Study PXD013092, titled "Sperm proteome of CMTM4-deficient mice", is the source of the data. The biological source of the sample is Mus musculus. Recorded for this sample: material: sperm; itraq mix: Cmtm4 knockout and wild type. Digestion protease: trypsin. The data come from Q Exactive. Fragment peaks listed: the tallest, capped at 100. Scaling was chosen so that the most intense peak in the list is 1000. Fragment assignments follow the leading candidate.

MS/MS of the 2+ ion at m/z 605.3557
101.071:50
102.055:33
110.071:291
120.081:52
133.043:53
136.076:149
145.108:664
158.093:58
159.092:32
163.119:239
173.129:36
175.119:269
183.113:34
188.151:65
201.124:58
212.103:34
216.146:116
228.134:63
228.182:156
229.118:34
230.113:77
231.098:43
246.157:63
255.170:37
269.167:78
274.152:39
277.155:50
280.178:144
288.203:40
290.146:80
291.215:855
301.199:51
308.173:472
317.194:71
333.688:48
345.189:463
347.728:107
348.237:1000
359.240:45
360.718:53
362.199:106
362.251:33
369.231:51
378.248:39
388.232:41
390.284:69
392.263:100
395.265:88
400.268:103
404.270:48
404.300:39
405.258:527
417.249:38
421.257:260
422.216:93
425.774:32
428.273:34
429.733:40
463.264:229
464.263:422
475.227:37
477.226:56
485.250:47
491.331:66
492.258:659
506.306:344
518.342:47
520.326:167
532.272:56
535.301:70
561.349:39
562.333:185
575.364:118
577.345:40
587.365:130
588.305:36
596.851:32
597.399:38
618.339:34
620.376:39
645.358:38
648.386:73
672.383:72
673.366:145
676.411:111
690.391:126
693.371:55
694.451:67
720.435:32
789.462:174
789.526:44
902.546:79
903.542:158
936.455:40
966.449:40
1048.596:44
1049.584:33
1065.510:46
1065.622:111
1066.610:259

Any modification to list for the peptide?
Yes; an iTRAQ 4-plex tag on the N-terminus and an iTRAQ 4-plex tag on K8.

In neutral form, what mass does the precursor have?
Take the m/z, subtract 1.00728, multiply what remains by 2, and you get 1208.697 Da.

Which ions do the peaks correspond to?
348.237 y2, 291.215 y1, 145.108 tag ion, 308.173 b1, 421.257 b2, 463.264 y3, 562.333 y4, 789.462 y6, 520.326 b3, 136.076 immonium Y, 673.366 y5-NH3, 280.178 a1, 690.391 y5, 902.546 y7, 648.386 b4, 672.383 y5-H2O, 101.071 immonium Q, 596.851 precursor-NH3++

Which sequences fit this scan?
[iTRAQ4plex]-YIVQVDGK[iTRAQ4plex], confident, 99%